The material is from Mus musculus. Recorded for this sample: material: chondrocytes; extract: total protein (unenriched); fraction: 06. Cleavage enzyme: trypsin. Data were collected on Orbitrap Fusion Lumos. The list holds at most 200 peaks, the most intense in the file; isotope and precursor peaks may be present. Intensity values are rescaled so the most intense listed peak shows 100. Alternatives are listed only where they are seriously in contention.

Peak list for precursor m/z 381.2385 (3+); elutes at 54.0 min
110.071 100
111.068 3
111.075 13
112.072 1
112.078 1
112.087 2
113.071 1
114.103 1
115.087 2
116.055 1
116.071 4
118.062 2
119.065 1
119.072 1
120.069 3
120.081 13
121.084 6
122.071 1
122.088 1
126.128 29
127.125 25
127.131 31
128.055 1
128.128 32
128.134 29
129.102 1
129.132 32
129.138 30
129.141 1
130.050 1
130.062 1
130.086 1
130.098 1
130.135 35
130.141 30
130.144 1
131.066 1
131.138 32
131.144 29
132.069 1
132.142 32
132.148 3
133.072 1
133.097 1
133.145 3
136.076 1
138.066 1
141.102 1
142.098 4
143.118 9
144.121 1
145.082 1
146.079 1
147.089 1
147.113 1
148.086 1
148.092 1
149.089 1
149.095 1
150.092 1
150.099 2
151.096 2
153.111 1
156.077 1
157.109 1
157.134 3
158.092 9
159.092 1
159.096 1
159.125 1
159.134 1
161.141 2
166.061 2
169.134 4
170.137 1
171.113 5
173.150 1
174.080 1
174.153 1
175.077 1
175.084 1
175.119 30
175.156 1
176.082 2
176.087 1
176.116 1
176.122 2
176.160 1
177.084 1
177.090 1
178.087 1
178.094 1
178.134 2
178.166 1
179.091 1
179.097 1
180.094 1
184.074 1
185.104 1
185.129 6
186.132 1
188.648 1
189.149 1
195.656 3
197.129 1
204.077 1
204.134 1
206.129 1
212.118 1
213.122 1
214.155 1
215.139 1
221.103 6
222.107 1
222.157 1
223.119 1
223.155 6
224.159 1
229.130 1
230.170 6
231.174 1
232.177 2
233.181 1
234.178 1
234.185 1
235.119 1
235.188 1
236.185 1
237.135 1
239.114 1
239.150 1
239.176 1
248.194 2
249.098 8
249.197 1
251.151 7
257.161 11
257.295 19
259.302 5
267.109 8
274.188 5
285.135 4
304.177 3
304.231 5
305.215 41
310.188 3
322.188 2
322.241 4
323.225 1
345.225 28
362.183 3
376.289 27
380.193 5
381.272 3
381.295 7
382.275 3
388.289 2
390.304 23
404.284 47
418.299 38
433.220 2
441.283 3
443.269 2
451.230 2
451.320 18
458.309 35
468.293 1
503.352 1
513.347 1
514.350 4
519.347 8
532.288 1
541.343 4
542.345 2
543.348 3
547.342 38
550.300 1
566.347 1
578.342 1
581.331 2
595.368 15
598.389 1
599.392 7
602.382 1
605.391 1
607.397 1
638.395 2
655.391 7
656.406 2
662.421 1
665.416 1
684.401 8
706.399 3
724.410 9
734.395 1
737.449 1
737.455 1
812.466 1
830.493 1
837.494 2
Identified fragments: 175.12 is y_1; 274.19 is y_2; 345.23 is y_3; 458.31 is y_4; 595.37 is y_5; 724.41 is y_6; 418.30 is b_1; 547.34 is b_2; 684.40 is b_3; 157.11 is y_1-H2O; 158.09 is y_1-NH3; 257.16 is y_2-NH3; 441.28 is y_4-NH3; 578.34 is y_5-NH3; 706.40 is y_6-H2O; 390.30 is a_1; 519.35 is a_2; 656.41 is a_3; 143.12 is internal AV-CO; 157.13 is internal LA-CO; 171.11 is internal AV; 185.13 is internal LA; 223.16 is internal HL-CO; 239.11 is internal EH-CO; 249.10 is internal EH-H2O; 251.15 is internal HL; 267.11 is internal EH; 322.19 is internal HLA; 362.18 is internal EHL-H2O; 380.19 is internal EHL; 451.23 is internal EHLA; 110.07 is imm H; 112.09 is imm R-NH3; 305.22 is tag ion; 126.13 is reporter ion; 127.13 is reporter ion; 127.13 is reporter ion; 128.13 is reporter ion; 128.13 is reporter ion; 129.13 is reporter ion; 129.14 is reporter ion; 129.14 is reporter ion; 130.14 is reporter ion; 130.14 is reporter ion; 130.14 is reporter ion; 131.14 is reporter ion; 131.14 is reporter ion; 132.14 is reporter ion; 132.15 is reporter ion; 133.15 is reporter ion; 111.08 is imm H 13C; 112.08 is imm H 13C2; 144.12 is internal AV-CO 13C; 159.10 is y_1-NH3 13C; 186.13 is internal LA 13C; 224.16 is internal HL-CO 13C
Best candidate: [TMTpro]-IEHLAVR (prob. 95%)
PTMs: a TMTpro tag on the N-terminus; Calculated monoisotopic mass: 1140.6940 Da; Mass error: -0.3 ppm; Explained intensity: 73%; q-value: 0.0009